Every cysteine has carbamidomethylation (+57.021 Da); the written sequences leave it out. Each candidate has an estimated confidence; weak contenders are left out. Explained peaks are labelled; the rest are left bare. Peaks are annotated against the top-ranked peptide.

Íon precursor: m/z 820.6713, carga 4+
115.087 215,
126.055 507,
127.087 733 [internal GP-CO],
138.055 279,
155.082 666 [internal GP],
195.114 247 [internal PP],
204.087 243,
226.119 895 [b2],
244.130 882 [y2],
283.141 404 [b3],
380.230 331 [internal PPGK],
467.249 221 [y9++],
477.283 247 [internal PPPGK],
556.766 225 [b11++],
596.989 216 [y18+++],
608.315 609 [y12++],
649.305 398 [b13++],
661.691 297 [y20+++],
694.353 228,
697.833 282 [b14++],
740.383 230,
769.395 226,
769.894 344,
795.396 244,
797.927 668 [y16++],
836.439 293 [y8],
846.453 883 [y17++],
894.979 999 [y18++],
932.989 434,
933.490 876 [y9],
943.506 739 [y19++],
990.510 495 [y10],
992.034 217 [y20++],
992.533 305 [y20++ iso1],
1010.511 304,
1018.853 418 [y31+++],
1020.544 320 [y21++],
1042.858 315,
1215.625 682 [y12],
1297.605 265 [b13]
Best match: PQGPPQQGGHQQGPPPPPPGKPQGPPPQGGRPQ, 90%
PTMs: none
Monoisotopic mass: 3278.6446 Da
Error: +3.5 ppm
Explained intensity: 79%
From protein: Salivary acidic proline-rich phosphoprotein 1/2 (PRH1, P02810)
Residues: 125-157
Species: Homo sapiens
Precursor neutral mass: 3278.656 Da

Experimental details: The sample was prepared from Homo sapiens. Sample details: material: stimulated saliva; extract: LysC and trypsin digest; method: nano-LC C18 reversed phase, Q Exactive HF, top12 DDA HCD. MS/MS fragmentation: HCD.